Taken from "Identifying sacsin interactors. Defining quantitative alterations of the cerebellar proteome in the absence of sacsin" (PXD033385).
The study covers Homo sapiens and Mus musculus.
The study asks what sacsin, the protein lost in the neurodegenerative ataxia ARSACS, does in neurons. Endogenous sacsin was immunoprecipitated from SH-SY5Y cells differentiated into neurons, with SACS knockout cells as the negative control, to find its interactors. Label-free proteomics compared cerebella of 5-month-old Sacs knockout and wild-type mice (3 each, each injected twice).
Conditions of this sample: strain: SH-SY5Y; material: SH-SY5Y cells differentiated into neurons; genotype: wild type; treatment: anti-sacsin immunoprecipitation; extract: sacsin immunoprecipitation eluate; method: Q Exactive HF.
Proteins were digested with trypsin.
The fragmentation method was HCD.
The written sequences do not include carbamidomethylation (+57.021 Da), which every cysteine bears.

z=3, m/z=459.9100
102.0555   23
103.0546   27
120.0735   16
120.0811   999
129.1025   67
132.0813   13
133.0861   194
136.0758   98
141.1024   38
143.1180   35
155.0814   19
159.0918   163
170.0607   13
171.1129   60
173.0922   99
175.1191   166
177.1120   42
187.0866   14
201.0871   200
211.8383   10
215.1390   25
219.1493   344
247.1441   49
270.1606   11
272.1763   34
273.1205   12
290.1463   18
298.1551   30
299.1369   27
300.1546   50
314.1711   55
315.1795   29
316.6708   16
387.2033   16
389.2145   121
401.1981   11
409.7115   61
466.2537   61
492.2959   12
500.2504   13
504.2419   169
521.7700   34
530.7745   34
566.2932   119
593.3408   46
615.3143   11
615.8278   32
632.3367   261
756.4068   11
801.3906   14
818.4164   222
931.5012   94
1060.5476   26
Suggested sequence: FVAELWKDVDR
Confidence in the match: very strong, 99%
Molecular formula: C64H96N16O18; Precursor mass error: -0.5 ppm; Explained intensity: 83%; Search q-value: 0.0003; Stretches of unproven order: none
Marked peaks: 102.06 -> imm E; 120.08 -> imm F; 143.12 -> int. VA-CO; 159.09 -> imm W; 171.11 -> int. VA; 173.09 -> int. AE-CO; 175.12 -> y1+; 201.09 -> int. AE; 219.15 -> a2+; 247.14 -> b2+; 273.12 -> y2-NH3+; 290.15 -> y2+; 300.15 -> int. VAE; 314.17 -> int. AEL; 315.18 -> int. WK; 316.67 -> y5++; 389.21 -> y3+; 401.20 -> y6-NH3++; 409.71 -> y6++; 466.25 -> y7++; 500.25 -> int. AELW; 504.24 -> y4+; 521.77 -> y8-H2O++; 530.77 -> y8++; 566.29 -> y9++; 615.31 -> y5-NH3+; 615.83 -> y10++; 632.34 -> y5+; 801.39 -> y6-NH3+; 818.42 -> y6+; 931.50 -> y7+; 1060.55 -> y8+